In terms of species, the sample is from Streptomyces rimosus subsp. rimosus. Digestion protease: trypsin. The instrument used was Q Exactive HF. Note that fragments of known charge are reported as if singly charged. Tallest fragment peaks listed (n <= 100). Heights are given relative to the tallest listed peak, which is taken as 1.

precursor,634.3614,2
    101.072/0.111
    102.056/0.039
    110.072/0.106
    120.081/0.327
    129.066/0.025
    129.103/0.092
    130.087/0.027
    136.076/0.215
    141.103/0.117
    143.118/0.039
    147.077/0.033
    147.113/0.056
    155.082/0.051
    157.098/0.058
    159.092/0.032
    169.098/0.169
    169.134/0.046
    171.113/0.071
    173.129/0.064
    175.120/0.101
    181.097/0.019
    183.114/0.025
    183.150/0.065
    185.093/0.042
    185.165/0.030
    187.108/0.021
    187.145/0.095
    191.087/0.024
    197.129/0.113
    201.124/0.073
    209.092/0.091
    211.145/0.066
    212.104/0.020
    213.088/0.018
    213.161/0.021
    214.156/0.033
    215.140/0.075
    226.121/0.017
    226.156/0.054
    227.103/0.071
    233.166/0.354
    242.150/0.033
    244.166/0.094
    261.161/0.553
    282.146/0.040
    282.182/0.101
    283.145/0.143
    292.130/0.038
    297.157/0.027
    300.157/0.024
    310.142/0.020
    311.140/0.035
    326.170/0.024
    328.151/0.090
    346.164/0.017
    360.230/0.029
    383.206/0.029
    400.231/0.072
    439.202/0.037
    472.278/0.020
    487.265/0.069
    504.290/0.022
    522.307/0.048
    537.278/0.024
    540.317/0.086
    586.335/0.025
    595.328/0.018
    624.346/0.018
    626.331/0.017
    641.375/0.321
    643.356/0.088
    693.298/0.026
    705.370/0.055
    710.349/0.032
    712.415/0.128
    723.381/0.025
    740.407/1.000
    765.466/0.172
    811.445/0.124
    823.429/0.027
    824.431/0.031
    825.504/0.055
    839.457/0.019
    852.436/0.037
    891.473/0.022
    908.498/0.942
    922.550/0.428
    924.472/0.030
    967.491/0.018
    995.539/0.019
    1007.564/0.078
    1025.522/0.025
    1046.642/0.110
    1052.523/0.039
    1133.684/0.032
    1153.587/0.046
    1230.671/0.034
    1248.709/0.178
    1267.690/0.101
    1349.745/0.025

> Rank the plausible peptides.
FLVPAPGVSPQR
Reliability: 0.99
Other possibilities: none close

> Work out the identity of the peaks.
740.407,y7
908.498,y9
261.161,b2
233.166,a2
120.081,Imm-F
169.098,int(PA)
811.445,y8
141.103,int(PA-CO)
197.129,int(VP)
101.072,Imm-Q
175.120,y1
129.103,int(GV-CO)
643.356,y6
1007.564,y10
400.231,y3
487.265,y4
157.098,int(GV)
155.082,int(PG)
169.134,int(VP-CO)
185.093,int(SP)
185.165,int(LV-CO)
383.206,y3-NH3
360.230,b3
723.381,y7-NH3
586.335,y5
504.290,y10^2
891.473,y9-NH3
213.161,int(LV)
187.108,int(VS)
226.121,int(PQ)
626.331,y6-NH3